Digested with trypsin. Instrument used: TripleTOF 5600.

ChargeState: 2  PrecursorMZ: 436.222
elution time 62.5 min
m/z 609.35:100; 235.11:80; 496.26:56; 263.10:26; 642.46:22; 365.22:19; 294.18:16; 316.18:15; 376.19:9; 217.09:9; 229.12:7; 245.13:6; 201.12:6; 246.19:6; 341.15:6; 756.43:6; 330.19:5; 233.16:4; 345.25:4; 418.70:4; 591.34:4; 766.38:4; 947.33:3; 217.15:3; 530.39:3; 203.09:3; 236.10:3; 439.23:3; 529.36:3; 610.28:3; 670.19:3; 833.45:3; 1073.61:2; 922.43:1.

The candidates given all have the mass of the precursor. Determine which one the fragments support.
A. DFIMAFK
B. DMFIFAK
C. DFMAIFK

Answer: A (DFIMAFK).

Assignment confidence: high, 99%
Peak assignments: 609.35: y5, 235.11: a2, 496.26: y4, 263.10: b2, 365.22: y3, 294.18: y2, 376.19: b3, 756.43: y6